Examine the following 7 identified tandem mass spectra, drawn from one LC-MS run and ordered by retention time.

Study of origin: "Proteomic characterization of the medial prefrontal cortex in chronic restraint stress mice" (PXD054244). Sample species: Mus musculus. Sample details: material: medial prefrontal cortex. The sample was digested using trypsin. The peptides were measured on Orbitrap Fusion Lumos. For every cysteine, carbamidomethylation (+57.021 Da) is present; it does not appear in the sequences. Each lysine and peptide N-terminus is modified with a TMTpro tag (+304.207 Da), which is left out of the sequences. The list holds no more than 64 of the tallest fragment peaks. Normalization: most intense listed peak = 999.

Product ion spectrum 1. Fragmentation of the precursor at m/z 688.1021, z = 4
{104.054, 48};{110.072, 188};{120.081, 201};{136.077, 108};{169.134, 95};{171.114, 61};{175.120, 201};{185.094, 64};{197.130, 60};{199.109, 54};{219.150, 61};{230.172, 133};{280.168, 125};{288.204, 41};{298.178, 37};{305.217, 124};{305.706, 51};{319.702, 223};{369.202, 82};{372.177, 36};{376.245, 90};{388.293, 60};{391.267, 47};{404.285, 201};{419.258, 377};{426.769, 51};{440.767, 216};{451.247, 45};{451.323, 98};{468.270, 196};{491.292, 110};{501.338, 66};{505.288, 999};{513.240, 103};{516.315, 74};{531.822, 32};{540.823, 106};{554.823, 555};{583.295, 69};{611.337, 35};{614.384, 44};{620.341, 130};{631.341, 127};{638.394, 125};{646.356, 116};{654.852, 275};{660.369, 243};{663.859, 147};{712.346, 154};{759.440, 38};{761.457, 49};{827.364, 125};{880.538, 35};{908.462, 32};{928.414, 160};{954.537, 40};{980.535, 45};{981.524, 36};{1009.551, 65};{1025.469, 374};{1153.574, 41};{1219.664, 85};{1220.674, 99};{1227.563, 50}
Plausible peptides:
  VPHLEEVMSPVTTPTDEDVGHR (99%)
Identified fragments:
104.054: imm(M)
110.072: imm(H)
169.134: int PV-CO
171.114: int TP-CO
175.120: y1+
185.094: int SP
197.130: int PV
199.109: int TP
280.168: int PVT-H2O
298.178: int PVT
305.217: tag ion
319.702: b3++
369.202: y3+
372.177: int LEE
376.245: b4++
404.285: b1+
440.767: b5++
451.247: y4-NH3+
468.270: y4+
501.338: b2+
505.288: b6++
513.240: y9++
554.823: b7++
583.295: y5+
611.337: b8-H2O++
620.341: b8++
638.394: b3+
654.852: b9-H2O++
663.859: b9++
712.346: y6+
827.364: y7+
880.538: b5+
928.414: y8+
1025.469: y9+
1227.563: y11+

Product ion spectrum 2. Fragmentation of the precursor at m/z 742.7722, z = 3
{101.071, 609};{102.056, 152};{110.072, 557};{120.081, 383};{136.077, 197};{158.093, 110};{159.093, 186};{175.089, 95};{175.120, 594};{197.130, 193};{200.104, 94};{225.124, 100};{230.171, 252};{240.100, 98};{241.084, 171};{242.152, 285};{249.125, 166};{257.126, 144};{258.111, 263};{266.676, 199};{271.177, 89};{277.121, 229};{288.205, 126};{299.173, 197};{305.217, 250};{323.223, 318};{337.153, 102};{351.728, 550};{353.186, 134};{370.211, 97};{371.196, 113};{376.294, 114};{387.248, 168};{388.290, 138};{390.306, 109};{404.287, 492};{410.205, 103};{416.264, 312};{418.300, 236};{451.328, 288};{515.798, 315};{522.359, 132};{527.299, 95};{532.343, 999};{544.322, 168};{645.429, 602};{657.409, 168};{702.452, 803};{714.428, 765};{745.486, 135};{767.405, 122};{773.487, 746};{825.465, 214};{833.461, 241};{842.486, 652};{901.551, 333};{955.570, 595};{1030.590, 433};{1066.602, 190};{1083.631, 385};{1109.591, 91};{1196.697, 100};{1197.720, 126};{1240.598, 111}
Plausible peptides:
  VQLGAQELQLQGLQGALR (99%)
Identified fragments:
101.071: imm(Q)
102.056: imm(E)
158.093: y1-NH3+
175.120: y1+
200.104: int AQ
240.100: int QE-H2O
242.152: int QL
257.126: int GAQ
258.111: int QE
271.177: y2-NH3+
288.205: y2+
299.173: int QLG
305.217: tag ion
353.186: int QEL-H2O
370.211: int QLQ
371.196: int QEL
376.294: a1+
404.287: b1+
416.264: y4+
527.299: y5-NH3+
532.343: b2+
544.322: y5+
645.429: b3+
657.409: y6+
702.452: b4+
714.428: y7+
773.487: b5+
825.465: y8-NH3+
842.486: y8+
901.551: b6+
955.570: y9+
1030.590: b7+
1066.602: y10-NH3+
1083.631: y10+

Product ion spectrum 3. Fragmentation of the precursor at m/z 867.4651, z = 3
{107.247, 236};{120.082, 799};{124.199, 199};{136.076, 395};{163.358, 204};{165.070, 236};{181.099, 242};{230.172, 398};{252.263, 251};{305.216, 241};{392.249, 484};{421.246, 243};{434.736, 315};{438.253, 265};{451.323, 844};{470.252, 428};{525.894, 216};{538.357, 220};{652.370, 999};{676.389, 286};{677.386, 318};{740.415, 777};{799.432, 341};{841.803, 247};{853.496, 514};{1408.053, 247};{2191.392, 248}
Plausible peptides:
  SPYFSASSAFSPTILSSDK (90%)
Identified fragments:
120.082: imm(F)
136.076: imm(Y)
305.216: tag ion
392.249: b1+
451.323: y1+
652.370: b3+
740.415: y4+
799.432: b4+
853.496: y5+

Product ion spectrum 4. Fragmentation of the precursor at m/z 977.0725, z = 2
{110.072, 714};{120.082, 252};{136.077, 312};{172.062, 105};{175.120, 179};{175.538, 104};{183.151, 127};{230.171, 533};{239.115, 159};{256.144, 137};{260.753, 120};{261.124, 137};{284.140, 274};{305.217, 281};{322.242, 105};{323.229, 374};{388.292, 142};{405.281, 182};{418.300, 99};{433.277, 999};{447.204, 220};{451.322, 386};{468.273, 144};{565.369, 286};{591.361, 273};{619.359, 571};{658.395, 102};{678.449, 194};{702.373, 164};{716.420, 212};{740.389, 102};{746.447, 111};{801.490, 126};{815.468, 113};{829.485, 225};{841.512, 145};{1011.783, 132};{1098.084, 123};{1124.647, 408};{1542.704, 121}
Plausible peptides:
  QWPIPWYLNK (99%)
Identified fragments:
136.077: imm(Y)
256.144: int WP-CO
284.140: int WP
305.217: tag ion
405.281: a1+
433.277: b1+
447.204: int PWY
451.322: y1+
565.369: y2+
591.361: a2+
619.359: b2+
678.449: y3+
829.485: b4+
841.512: y4+
1124.647: y6+

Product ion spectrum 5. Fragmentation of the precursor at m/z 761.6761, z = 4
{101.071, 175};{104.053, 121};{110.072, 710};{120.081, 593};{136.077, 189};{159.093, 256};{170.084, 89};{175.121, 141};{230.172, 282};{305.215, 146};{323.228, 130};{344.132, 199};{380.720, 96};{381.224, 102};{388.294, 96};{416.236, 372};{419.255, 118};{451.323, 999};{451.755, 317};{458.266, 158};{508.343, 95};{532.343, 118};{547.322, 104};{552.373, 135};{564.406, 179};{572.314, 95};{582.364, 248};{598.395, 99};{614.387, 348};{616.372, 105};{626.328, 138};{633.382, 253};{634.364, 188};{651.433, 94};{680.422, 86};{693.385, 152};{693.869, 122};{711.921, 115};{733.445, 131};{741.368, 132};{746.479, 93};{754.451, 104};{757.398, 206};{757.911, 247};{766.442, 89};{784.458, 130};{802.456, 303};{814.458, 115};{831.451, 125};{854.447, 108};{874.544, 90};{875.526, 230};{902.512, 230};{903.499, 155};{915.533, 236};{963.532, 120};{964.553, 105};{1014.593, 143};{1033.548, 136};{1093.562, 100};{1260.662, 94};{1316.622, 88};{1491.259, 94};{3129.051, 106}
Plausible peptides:
  DLTVLCHLEQLLLVTHLDLSHNR (90%)
Identified fragments:
101.071: imm(Q)
110.072: imm(H)
175.121: y1+
305.215: tag ion
572.314: b7++
616.372: b3-H2O+
626.328: y5+
634.364: b3+
693.385: b9++
733.445: b4+
741.368: y6+
757.398: b10++
854.447: y7+

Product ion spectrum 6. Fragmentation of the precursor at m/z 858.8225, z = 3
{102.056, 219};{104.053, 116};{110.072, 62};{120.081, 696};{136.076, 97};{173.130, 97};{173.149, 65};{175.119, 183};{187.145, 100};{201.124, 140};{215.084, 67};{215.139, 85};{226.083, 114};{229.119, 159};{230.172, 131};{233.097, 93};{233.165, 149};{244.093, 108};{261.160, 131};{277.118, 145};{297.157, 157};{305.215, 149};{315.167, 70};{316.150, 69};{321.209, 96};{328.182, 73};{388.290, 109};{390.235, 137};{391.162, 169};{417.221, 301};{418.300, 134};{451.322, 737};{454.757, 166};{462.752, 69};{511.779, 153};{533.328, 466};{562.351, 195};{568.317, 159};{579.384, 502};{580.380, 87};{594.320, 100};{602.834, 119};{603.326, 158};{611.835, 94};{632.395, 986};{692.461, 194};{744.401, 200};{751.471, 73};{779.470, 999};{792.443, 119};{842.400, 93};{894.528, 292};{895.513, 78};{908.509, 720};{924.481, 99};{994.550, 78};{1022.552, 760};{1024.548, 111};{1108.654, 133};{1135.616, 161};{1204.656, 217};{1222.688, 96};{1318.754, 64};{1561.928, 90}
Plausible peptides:
  LDVFENISLMTLDSLQK (99%)
Identified fragments:
102.056: imm(E)
104.053: imm(M)
120.081: imm(F)
173.130: int IS-CO
187.145: int TL-CO
201.124: int IS
215.084: int MT-H2O
215.139: int TL
226.083: int EN-H2O
229.119: int LD
233.097: int MT
244.093: int EN
277.118: int FE
297.157: int NIS-H2O
305.215: tag ion
315.167: int NIS
316.150: int LDS
391.162: int FEN
418.300: b1+
451.322: y1+
533.328: b2+
562.351: y2-NH3+
579.384: y2+
611.835: y8-NH3++
632.395: b3+
692.461: y3+
751.471: a4+
779.470: b4+
894.528: y5+
908.509: b5+
994.550: a6+
1022.552: b6+
1108.654: y7+
1135.616: b7+
1204.656: b8-H2O+
1222.688: b8+

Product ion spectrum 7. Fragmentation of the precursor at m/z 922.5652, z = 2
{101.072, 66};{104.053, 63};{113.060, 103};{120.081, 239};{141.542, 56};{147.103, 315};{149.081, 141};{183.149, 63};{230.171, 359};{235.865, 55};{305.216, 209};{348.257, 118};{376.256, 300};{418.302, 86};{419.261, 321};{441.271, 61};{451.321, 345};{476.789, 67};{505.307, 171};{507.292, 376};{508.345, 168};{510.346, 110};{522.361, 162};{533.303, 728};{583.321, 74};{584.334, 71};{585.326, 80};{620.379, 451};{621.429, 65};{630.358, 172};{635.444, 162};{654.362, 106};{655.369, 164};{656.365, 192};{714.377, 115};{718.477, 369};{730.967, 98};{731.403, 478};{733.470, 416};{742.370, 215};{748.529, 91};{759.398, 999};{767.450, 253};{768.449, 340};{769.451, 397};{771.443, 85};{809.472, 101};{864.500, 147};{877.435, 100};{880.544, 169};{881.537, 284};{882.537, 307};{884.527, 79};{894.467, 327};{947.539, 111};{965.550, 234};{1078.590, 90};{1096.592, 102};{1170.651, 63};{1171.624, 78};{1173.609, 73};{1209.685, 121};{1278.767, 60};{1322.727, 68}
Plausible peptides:
  AMLIMTMLLAK (99%)
Identified fragments:
104.053: imm(M)
305.216: tag ion
348.257: a1+
376.256: b1+
451.321: y1+
507.292: b2+
522.361: y2+
620.379: b3+
635.444: y3+
733.470: b4+
748.529: y4+
864.500: b5+
947.539: b6-H2O+
965.550: b6+
1078.590: b7-H2O+
1096.592: b7+
1209.685: b8+